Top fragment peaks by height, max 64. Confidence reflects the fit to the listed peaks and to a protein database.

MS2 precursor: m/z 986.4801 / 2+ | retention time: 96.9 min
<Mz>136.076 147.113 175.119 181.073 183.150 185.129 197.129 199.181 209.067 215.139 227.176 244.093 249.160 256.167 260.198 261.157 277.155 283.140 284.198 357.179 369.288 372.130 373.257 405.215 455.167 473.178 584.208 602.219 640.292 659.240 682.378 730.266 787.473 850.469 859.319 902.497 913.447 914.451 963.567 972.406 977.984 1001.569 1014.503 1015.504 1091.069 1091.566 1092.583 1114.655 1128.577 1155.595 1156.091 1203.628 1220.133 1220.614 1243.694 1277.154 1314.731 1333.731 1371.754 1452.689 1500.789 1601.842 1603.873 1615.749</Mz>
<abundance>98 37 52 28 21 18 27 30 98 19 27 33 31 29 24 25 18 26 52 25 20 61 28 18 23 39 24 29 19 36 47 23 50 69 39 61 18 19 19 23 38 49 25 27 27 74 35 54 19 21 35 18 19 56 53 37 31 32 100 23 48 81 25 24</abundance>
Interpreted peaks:
175.119	y1
850.469	y7
1452.689	y11
1615.749	y12
244.093	b2
357.179	b3
136.076	Y immonium
Assignment: NEIYWDDWSQLSIFR (confidence 90%)
Mods: none
Calculated monoisotopic mass: 1970.9163 Da
Explained intensity: 14%
Protein: Sortilin-related receptor (SORL1, Q92673)
Residues: 971-985
Organism: Homo sapiens
Residues whose order the peaks leave open: N1-E2, W5-W8, S9-F14

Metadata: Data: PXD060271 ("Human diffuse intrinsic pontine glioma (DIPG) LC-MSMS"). Organism(s): Homo sapiens. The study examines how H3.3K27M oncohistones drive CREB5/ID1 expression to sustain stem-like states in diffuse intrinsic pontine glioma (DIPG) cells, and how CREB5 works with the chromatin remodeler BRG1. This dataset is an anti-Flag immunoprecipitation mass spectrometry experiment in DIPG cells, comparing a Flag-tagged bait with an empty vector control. Proteolysis: trypsin. MS2 spectra: HCD, acquired on Q Exactive HF.